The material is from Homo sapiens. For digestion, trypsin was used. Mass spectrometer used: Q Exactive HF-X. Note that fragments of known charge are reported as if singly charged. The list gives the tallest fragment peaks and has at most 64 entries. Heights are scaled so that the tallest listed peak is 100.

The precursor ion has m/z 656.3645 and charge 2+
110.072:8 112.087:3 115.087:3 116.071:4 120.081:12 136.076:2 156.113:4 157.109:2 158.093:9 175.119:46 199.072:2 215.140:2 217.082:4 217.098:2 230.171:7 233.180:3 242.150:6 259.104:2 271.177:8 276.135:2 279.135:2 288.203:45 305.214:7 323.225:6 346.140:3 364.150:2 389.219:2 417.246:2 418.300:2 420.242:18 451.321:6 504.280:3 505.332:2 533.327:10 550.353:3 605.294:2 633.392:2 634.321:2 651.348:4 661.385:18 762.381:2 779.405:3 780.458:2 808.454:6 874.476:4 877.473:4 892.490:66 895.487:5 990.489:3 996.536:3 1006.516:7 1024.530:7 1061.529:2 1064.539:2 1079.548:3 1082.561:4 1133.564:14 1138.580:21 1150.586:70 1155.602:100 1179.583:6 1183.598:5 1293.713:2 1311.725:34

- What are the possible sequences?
  1. [+304.2071]-DLQFSEIR (prob. 0.99)

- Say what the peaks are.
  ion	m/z
immonium R-NH3	112.087
immonium F	120.081
y(1)-H2O	157.109
y(1)-NH3	158.093
y(1)	175.119
int. SE-H2O	199.072
int. SE	217.082
int. LQ	242.150
y(2)-NH3	271.177
int. QF	276.135
y(2)	288.203
whole tag	305.214
int. FSE-H2O	346.140
int. FSE	364.150
int. LQF	389.219
y(3)	417.246
b(1)	420.242
y(4)	504.280
a(2)	505.332
b(2)	533.327
a(3)	633.392
y(5)-NH3	634.321
y(5)	651.348
b(3)	661.385
y(6)-NH3	762.381
y(6)	779.405
a(4)	780.458
b(4)	808.454
y(7)-H2O	874.476
b(5)-H2O	877.473
y(7)	892.490
b(5)	895.487
a(6)	996.536
b(6)-H2O	1006.516
b(6)	1024.530
precursor	1311.725